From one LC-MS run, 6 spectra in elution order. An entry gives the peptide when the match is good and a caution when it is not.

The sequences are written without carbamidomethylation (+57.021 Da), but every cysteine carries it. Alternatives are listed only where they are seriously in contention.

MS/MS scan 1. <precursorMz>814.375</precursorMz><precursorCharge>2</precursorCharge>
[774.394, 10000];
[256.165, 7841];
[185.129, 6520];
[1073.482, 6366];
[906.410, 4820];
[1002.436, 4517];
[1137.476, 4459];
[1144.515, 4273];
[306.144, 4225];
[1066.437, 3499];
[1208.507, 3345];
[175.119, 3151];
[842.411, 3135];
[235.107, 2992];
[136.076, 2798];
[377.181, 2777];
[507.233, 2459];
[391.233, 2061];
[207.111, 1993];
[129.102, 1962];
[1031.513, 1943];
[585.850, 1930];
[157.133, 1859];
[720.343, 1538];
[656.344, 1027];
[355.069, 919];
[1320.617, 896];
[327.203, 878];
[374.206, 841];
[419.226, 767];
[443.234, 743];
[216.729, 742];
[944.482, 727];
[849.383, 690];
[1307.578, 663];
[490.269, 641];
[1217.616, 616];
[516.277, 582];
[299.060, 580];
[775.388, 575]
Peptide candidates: {"LAAYAACGENVNAM[+15.9949]R at M+1": 0.99}
Chemical formula: C66H107N21O23S2
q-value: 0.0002
Residues the ladder does not order: L1-A2, N10-V11, N12-M14
Fragment matches: {"imm(Y)": 136.076, "a2": 157.133, "y1": 175.119, "b2": 185.129, "int AY-CO": 207.111, "int AY": 235.107, "b3": 256.165, "int AAY": 306.144, "int AAYA": 377.181, "a4": 391.233, "b4": 419.226, "y4-CH4SO": 443.234, "b5": 490.269, "y4": 507.233, "y6-CH4SO": 656.344, "y6": 720.343, "y8-CH4SO": 842.411, "y7": 849.383, "y8": 906.410, "y9-CH4SO": 1002.436, "y9": 1066.437, "y10-CH4SO": 1073.482, "y10": 1137.476, "y11-CH4SO": 1144.515, "y11": 1208.507, "y12-CH4SO": 1307.578}

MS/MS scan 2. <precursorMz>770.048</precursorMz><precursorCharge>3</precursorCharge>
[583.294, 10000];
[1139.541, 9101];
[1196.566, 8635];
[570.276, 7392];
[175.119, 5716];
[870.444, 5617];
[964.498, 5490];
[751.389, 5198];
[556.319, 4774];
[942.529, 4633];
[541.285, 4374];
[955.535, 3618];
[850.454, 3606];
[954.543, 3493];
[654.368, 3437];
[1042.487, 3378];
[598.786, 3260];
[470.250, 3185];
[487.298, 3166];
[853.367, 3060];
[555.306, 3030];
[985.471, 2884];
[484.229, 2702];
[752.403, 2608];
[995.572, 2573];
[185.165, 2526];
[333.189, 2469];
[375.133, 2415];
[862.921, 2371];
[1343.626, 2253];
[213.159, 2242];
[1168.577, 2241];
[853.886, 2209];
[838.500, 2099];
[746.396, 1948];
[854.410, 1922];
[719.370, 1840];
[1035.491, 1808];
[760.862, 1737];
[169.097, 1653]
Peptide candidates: {"FAAHGVPAVNFGPGDSELAHTGR at M+1": 0.99}
Chemical formula: C102H151N31O31
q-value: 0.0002
Residues the ladder does not order: F1-G5, P7-A8, S16-E17, T21-G22
Fragment matches: {"int PA": 169.097, "y1": 175.119, "y3": 333.189, "y4": 470.250, "b5": 484.229, "y5": 541.285, "a6": 555.306, "y11^2+": 570.276, "b6": 583.294, "y12^2+": 598.786, "y6": 654.368, "b8": 751.389, "b9": 850.454, "y17-NH3^2+": 854.410, "y17^2+": 862.921, "y8": 870.444, "b10": 964.498, "y9": 985.471, "y10": 1042.487, "y11": 1139.541, "b12": 1168.577, "y12": 1196.566, "y13": 1343.626}

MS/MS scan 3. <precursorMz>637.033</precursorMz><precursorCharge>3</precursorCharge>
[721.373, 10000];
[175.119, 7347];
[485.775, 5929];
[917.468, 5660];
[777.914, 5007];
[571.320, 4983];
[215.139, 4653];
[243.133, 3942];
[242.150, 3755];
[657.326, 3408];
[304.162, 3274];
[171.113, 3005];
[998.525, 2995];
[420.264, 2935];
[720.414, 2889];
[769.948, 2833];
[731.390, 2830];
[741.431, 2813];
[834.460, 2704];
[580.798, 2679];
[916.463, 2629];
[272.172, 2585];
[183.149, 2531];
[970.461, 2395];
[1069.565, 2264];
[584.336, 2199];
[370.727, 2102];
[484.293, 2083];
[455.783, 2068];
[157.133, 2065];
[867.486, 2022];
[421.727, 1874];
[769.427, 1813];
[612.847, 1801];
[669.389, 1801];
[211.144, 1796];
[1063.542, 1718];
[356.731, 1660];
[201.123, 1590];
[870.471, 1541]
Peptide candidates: {"RRGLSAVVAGAEGLPLADR at M+1": 0.99}
Chemical formula: C81H142N28O25
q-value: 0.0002
Residues the ladder does not order: R1-V7, P15-D18
Fragment matches: {"y1": 175.119, "b7^2+": 370.727, "b8^2+": 420.264, "b9^2+": 455.783, "b10^2+": 484.293, "y5": 571.320, "b12^2+": 584.336, "b13^2+": 612.847, "b14^2+": 669.389, "y7": 741.431, "b18^2+": 867.486, "y8": 870.471, "y10": 998.525, "y11": 1069.565}

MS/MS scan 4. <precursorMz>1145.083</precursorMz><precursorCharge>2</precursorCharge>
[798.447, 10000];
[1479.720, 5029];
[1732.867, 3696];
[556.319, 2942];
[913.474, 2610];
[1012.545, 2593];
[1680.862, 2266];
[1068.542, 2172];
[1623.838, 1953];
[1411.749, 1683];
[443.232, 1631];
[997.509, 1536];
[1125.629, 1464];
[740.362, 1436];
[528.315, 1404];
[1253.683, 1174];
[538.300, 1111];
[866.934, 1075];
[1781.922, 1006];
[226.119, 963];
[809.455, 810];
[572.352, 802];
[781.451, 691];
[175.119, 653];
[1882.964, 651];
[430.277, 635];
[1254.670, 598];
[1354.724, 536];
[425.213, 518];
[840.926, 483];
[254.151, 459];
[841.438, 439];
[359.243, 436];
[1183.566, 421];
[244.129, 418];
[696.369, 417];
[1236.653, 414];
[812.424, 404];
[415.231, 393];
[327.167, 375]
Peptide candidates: {"ASGIGGIPGVPGAADAPGTADLPNGR at M+1": 0.90}
Chemical formula: C97H158N30O34
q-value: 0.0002
Residues the ladder does not order: A1-G6, P8-V10, P11-A14, P17-D21, L22-G25
Fragment matches: {"y1": 175.119, "int PGA": 226.119, "int PGV": 254.151, "int APGT": 327.167, "a6": 415.231, "b6-H2O": 425.213, "b6": 443.232, "a7": 528.315, "b7-H2O": 538.300, "b7": 556.319, "y16^2+": 740.362, "b10": 809.455, "y19^2+": 866.934, "y10": 997.509, "y11": 1068.542, "y12": 1183.566, "y16": 1479.720, "b21": 1732.867}
Further peaks fit a co-eluting peptide: GSVYTTGPDGTQIVDPEAAAALR (2+), giving b3 244.129, y3 359.243, y4 430.277, y6 572.352, y8 798.447, y9 913.474, y10 1012.545, y11 1125.629, y12 1253.683, y14 1411.749, y16 1623.838, y17 1680.862, y19 1882.964

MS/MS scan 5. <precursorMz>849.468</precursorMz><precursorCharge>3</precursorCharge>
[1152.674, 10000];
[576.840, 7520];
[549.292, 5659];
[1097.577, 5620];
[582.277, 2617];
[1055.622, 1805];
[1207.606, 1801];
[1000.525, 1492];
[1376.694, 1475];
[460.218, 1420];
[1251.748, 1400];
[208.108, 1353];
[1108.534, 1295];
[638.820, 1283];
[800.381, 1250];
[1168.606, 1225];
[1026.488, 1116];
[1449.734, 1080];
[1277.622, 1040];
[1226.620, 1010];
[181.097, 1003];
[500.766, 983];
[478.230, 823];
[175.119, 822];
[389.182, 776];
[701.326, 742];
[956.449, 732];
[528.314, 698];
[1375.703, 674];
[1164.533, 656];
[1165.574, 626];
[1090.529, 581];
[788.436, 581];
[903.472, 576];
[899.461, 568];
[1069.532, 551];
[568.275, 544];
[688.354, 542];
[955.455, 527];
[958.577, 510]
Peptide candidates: {"QPPTAVTYDAHLVPPGTTAVALAVR at M+1": 0.60}
Fragment matches: {"y1": 175.119, "b2-H2O": 208.108, "b5-NH3": 478.230, "y11^2+": 528.314, "y12^2+": 576.840, "b11-H2O^2+": 582.277, "b12-H2O^2+": 638.820, "b13-H2O^2+": 688.354, "b9-H2O": 955.455, "y10": 958.577, "b10-H2O": 1026.488, "y11": 1055.622, "y12": 1152.674, "b11-NH3": 1164.533, "y13": 1251.748, "b12-NH3": 1277.622, "b13-H2O": 1375.703, "b13-NH3": 1376.694}

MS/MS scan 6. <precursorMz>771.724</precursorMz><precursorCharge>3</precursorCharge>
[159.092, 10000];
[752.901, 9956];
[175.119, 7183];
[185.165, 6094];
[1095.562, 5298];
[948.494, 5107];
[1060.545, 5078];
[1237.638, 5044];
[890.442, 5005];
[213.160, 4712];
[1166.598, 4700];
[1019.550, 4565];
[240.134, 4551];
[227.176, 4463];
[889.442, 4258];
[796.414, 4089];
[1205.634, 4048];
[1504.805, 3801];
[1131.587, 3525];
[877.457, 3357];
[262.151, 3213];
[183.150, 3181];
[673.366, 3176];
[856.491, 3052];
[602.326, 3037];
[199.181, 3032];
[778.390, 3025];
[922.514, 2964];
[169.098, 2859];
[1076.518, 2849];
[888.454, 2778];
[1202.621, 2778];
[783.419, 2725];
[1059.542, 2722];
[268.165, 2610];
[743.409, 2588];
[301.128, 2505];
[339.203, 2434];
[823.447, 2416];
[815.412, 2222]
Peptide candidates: {"ASVWNYSPGLAAFAVQTMKDR at M+1": 0.90}
Chemical formula: C104H158N28O30S
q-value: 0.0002
Residues the ladder does not order: A1-Y6, P8-L10, Q16-D20
Fragment matches: {"imm(W)": 159.092, "y1": 175.119, "b3-H2O": 240.134, "int PGL": 268.165, "int WN": 301.128, "int PGLA": 339.203, "y14^2+": 752.901, "y6": 778.390, "y15^2+": 796.414, "y7": 877.457, "y8": 948.494, "y9": 1095.562, "y10": 1166.598, "y11": 1237.638, "y14": 1504.805}

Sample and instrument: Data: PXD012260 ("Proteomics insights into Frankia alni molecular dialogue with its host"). Sample origin: Frankia alni ACN14a. Recorded for this sample: strain: ACN14a. Proteolytic enzyme: trypsin. Which instrument? Q Exactive.